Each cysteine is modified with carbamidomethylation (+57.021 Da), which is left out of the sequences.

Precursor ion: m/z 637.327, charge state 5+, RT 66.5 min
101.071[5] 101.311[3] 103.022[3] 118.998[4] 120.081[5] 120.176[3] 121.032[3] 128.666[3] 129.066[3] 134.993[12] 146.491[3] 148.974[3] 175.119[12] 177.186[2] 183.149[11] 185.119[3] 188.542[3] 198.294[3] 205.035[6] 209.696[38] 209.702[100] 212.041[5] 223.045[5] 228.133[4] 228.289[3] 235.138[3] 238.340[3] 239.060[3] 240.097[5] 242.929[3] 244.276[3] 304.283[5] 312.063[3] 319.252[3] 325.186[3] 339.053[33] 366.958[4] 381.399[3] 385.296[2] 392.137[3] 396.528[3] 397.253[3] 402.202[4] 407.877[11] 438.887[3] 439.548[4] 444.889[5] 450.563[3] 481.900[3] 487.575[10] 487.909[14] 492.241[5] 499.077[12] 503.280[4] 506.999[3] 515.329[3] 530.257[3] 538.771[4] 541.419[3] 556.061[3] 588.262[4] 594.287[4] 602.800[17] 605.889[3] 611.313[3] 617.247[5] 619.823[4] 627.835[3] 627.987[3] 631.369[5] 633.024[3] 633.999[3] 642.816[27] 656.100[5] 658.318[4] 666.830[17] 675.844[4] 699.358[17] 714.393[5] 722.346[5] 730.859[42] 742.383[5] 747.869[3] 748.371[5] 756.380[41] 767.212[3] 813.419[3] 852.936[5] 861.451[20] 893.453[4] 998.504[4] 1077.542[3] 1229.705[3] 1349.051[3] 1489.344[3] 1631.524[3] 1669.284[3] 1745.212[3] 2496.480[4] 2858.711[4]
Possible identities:
- QQRPGPHFQQQQPLNLSQAQQHITTDR at M+1 (confidence 90%)
Modifications: none
Elemental formula: C135H213N47O43
Calculated mass: 3180.5925 Da
Share of listed intensity explained: 40%
Cleavages seen: 11 of 26
Stretches of unproven order: Q1-Q9, P13-L14, S17-A19, H22-I23, T24-D26
Fragment annotation: y1 (175.119); y4 (492.241); y6 (742.383); y8 (998.504); y11(2+) (642.816); y12(2+) (699.358); y13(2+) (756.380); y15(2+) (861.451); b9(2+) (538.771); b10(2+) (602.800); b10(3+) (402.202); b11(2+) (666.830); b11(3+) (444.889); b12(2+) (730.859); b12(3+) (487.575); y13-NH3(2+) (747.869); y15-NH3(2+) (852.936); b2-NH3 (240.097); b9-NH3(2+) (530.257); b10-NH3(2+) (594.287); b11-NH3(2+) (658.318); b12-NH3(2+) (722.346); a1 (101.071); internal PLN (325.186); imm(F) (120.081); b12(3+) 13C (487.909); y13-NH3(2+) 13C (748.371)

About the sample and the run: The sample analysed here came from Homo sapiens. Sample details: strain: U2OS; material: cells; extract: SUMO-modified peptides enriched; method: Q Exactive HF, unfractionated; fraction: unfractionated. Protein digestion was performed with trypsin. Spectra were acquired by HCD fragmentation.